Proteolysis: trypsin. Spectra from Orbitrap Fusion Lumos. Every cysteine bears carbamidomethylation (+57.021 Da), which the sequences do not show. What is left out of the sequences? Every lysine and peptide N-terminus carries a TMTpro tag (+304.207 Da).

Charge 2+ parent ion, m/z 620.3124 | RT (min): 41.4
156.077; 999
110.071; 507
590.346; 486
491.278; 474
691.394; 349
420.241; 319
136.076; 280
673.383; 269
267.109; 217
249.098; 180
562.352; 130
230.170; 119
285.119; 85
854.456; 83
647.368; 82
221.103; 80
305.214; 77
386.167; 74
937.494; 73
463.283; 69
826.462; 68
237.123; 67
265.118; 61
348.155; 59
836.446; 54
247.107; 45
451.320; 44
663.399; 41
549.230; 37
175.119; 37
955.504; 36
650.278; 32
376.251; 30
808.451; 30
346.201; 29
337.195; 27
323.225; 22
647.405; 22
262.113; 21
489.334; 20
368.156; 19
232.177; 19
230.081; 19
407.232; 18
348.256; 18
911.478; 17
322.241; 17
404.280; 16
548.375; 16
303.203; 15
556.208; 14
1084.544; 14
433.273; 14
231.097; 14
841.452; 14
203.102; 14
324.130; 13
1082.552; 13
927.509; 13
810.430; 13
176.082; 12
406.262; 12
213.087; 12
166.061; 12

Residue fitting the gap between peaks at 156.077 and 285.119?
Spacing 129.042 -> glutamate (E), residue mass 129.043.

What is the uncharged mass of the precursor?
1238.610 Da, from (m/z − 1.00728) × 2.

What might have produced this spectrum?
DAVTYTEH - 0.99

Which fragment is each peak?
156.077: y1; 285.119: y2; 386.167: y3; 549.230: y4; 650.278: y5; 420.241: b1; 491.278: b2; 590.346: b3; 691.394: b4; 854.456: b5; 955.504: b6; 1084.544: b7; 267.109: y2-H2O; 368.156: y3-H2O; 673.383: b4-H2O; 836.446: b5-H2O; 937.494: b6-H2O; 463.283: a2; 562.352: a3; 663.399: a4; 826.462: a5; 927.509: a6; 203.102: TE-CO internal; 213.087: TE-H2O internal; 231.097: TE internal; 237.123: TY-CO internal; 247.107: TY-H2O internal; 265.118: TY internal; 110.071: imm H; 136.076: imm Y; 305.214: intact tag

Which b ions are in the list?
b1, b2, b3, b4, b5, b6 and b7.

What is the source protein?
Histone H4 (H4c1, P62806), residues 69 to 76 (other genes whose proteins hold it: 1).

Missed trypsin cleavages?
Missed sites: 0.

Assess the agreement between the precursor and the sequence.
The deviation from the calculated m/z of 620.3125 is -0.1 ppm.